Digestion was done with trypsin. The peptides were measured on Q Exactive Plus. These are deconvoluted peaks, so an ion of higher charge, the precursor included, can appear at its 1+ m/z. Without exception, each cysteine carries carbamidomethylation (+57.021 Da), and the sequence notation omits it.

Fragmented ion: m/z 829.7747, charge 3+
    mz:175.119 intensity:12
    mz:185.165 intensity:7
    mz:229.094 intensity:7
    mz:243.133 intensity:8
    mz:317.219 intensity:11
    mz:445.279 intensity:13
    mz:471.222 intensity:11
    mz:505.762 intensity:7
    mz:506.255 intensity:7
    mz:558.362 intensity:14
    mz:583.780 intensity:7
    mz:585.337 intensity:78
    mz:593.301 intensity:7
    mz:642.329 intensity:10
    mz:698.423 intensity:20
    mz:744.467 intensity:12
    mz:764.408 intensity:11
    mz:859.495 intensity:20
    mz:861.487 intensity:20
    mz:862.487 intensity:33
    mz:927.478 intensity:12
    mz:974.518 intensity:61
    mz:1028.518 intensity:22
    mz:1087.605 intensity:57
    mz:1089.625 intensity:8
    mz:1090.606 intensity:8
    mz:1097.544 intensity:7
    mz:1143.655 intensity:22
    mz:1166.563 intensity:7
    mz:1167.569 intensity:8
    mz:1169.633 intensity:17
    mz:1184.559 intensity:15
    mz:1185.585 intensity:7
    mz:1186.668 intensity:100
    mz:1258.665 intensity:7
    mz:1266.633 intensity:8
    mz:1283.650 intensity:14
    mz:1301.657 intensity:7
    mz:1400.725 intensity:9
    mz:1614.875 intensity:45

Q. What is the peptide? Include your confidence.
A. {"IVHGGEK[+43.0058]YTSSVVIDDSVIQGIK": "90%"}

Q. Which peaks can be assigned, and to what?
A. 1186.668 [y11], 974.518 [y9], 1087.605 [y10], 1028.518 [b9], 859.495 [y8], 1169.633 [y11-NH3], 1184.559 [b11-H2O], 558.362 [y5], 1283.650 [b12-H2O], 445.279 [y4], 744.467 [y7], 927.478 [b8], 764.408 [b7], 317.219 [y3], 642.329 [b12-H2O(2+)], 1400.725 [b13], 1097.544 [b10-H2O], 593.301 [b6], 185.165 [a2], 505.762 [b9-H2O(2+)], 1301.657 [b12], 506.255 [b9-NH3(2+)]

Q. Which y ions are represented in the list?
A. y3, y4, y5, y7, y8, y9, y10 and y11.